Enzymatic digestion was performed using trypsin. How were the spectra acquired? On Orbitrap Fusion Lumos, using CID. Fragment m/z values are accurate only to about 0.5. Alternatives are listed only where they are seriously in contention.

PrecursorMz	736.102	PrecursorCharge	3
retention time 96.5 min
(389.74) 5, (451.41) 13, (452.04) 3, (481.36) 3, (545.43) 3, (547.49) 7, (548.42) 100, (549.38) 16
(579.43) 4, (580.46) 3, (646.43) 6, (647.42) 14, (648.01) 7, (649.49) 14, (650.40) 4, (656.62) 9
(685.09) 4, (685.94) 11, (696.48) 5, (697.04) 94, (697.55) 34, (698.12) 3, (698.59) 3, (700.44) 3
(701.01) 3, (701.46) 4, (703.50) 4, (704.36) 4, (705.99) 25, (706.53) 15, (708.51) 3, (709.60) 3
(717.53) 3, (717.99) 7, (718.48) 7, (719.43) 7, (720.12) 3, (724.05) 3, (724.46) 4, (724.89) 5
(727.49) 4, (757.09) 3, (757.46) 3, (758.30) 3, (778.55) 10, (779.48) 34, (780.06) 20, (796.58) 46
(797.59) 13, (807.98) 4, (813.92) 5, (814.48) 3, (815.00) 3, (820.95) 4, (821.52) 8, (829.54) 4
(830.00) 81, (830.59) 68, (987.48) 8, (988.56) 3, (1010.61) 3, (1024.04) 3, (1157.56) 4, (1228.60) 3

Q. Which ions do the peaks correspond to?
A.
  451.41 y1
  548.42 y2
  649.49 y3
  796.58 y4
  547.49 b2
  703.50 b4
  1010.61 b7
  656.62 b10^2+
  705.99 b11^2+
  779.48 b12^2+
  830.00 b13^2+
  778.55 y4-H2O
  647.42 b10-H2O^2+
  697.04 b11-H2O^2+
  549.38 y2 isotope
  650.40 y3 isotope
  797.59 y4 isotope

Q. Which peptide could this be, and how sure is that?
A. [+304.2071]-ELVGPPLAETVFTPK[+304.2071] [0.99]